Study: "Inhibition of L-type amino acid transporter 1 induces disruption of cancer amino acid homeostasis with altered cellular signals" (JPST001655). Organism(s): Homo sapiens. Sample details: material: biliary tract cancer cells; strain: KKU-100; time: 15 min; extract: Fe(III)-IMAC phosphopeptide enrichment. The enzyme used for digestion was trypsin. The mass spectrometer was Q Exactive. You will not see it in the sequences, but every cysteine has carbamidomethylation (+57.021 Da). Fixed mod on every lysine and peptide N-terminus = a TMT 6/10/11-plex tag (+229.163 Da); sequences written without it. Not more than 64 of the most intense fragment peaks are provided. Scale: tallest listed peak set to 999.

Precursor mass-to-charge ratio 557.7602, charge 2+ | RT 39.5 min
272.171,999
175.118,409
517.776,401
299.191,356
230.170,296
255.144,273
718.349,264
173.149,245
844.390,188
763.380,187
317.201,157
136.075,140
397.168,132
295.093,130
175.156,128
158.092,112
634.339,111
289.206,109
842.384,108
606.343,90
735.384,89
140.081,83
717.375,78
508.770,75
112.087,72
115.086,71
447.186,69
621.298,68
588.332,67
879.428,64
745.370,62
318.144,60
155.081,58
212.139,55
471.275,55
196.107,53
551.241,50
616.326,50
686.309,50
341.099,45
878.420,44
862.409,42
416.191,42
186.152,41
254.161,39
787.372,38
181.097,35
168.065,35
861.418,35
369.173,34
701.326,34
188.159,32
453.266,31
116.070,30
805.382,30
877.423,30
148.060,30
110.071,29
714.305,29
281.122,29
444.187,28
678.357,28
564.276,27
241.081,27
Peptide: S(ph)PGYEPR
Probability: 0.99
Precursor error: -0.0 ppm | Source protein: Zinc finger protein 768 (ZNF768, Q9H5H4) | Observed mass: 1113.506 Da
Labelled peaks: 112.087 -> imm R-17 | 136.075 -> imm Y | 155.081 -> internal PG | 158.092 -> y1-17 | 175.118 -> y1 | 230.170 -> whole tag | 254.161 -> y2-18 | 255.144 -> y2-17 | 272.171 -> y2 | 318.144 -> internal PGY | 369.173 -> a1 | 397.168 -> b1 | 447.186 -> internal PGYE | 453.266 -> b3-98 | 508.770 -> prec-98^2 | 551.241 -> b3 | 564.276 -> y4 | 616.326 -> b4-98 | 621.298 -> y5 | 686.309 -> a4 | 701.326 -> y6-17 | 714.305 -> b4 | 718.349 -> y6 | 745.370 -> b5-98